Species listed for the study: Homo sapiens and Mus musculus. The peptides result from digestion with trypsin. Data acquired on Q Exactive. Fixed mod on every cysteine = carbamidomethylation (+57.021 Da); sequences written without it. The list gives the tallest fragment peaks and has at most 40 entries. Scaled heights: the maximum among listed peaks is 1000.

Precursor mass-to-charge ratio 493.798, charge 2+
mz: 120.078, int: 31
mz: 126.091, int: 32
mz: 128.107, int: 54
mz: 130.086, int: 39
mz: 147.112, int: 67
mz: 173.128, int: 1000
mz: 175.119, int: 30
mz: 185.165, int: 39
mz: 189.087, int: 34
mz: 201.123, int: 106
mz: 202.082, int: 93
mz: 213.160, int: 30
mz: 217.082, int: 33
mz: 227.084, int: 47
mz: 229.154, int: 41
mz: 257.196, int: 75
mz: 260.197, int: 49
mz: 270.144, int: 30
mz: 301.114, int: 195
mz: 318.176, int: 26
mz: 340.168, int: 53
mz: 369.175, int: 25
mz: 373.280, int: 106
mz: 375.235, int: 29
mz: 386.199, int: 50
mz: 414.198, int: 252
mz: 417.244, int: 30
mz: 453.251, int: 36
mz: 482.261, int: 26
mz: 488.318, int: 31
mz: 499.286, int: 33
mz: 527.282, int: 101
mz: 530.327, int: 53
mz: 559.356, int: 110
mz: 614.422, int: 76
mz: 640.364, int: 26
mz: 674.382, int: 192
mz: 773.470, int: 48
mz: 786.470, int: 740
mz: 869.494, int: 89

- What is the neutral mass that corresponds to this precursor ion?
  Result 985.581 Da; calc: (m/z − 1.00728) × 2.

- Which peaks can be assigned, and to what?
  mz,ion
147.112,y1 +K
260.197,y2 +L
373.280,y3 +I
614.422,y5 +QI
786.470,y7 +GD
201.123,b2 +SI
130.086,y1-17
173.128,a2
301.114,internal GDQ
414.198,internal IGDQ

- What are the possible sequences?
  SIGDQIILK
Estimated probability: 99%